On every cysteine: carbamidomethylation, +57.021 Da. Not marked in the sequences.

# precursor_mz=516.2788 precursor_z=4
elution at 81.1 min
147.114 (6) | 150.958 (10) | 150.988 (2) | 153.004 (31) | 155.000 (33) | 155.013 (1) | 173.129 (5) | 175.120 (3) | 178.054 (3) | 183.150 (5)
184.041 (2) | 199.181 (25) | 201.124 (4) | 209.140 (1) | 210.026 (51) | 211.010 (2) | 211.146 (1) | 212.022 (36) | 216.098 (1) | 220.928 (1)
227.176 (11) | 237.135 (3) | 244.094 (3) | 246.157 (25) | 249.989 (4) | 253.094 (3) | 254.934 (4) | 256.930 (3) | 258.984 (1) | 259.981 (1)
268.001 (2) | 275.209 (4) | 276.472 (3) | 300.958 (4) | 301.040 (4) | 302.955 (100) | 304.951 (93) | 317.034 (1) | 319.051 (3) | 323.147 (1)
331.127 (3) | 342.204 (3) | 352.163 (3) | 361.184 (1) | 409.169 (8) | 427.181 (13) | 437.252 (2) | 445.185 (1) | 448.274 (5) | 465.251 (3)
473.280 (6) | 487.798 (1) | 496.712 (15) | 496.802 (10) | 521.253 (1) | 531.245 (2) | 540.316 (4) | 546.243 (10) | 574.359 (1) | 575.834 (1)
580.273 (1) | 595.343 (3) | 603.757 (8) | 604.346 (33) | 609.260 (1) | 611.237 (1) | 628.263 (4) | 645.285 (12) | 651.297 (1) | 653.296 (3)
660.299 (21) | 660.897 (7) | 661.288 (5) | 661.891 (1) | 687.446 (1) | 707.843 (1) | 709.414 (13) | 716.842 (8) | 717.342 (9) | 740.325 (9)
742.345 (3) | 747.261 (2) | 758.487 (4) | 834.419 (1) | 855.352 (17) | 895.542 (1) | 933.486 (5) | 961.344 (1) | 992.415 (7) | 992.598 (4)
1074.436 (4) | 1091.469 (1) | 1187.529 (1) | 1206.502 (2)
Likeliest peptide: LSSNENPLGASPHAIEAVKK [very strong]
Chemical formula: C89H148N26O30; Calculated monoisotopic mass: 2061.0855 Da; Precursor error: +0.3 ppm; Order taken from the database: L1-S2, S3-E5, E16-V18
Matched peaks:
604.346	y12^2
709.414	y14^2
645.285	b6
496.802	y9^2
660.897	y13^2
147.114	y1
473.280	y14^3
448.274	y8^2
173.129	a2
758.487	y7
540.316	y10^2
992.598	y9
201.124	b2
628.263	b6-17
275.209	y2
742.345	b7
595.343	y12-18^2
531.245	b5
895.542	y8
574.359	y5
487.798	y9-18^2
687.446	y6
575.834	y11^2
Likely interfering peptide: ILLDVHDSYEDAR, 3+, precursor 515.92. Ions: y1 175.120, b2 227.176, y2 246.157, y3 361.184, y5 653.296, y6 740.325, y7 855.352, y8 992.415, y10 1206.502

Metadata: Protein digestion was performed with trypsin. MS/MS acquired on Q Exactive.